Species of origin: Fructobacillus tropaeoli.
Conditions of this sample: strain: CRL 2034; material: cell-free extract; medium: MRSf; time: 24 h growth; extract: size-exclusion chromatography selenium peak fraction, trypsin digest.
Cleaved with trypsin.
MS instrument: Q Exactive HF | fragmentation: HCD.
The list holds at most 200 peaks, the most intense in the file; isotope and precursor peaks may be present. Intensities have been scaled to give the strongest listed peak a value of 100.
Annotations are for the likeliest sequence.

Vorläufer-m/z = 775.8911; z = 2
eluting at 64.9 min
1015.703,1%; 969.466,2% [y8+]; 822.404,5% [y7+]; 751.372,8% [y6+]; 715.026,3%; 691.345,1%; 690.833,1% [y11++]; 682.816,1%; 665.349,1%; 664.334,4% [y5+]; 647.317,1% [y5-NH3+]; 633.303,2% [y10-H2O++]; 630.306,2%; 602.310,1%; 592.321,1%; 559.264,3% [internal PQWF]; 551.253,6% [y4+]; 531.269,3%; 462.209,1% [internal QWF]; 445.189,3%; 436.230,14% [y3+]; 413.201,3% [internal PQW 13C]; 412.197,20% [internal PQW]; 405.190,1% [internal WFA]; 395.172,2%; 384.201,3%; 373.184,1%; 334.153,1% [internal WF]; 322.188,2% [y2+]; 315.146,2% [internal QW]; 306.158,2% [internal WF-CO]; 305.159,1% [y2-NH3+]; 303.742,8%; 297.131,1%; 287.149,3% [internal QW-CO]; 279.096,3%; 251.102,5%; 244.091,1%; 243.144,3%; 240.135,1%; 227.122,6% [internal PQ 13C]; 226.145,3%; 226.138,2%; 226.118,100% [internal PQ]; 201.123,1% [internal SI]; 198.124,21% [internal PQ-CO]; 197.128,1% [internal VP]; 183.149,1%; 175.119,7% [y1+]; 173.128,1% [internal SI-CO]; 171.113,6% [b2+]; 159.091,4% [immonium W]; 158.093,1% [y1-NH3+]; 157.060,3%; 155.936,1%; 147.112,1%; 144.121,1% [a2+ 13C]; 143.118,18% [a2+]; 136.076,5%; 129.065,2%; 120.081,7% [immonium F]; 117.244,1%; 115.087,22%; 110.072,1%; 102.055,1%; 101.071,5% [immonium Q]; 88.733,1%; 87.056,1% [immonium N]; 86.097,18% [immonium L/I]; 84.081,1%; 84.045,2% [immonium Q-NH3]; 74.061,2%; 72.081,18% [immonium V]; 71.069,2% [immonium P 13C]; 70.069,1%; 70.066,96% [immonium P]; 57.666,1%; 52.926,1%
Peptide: AVPQWFASIDNFR
Estimated confidence: confident
Chemical formula: C73H103N19O19
Monoisotopic mass: 1549.7678 Da
Explained intensity: 81%
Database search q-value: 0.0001
Species: Fructobacillus tropaeoli
Neutral mass: 1549.768 Da
Residues whose order the peaks leave open: A1-V2, P3-W5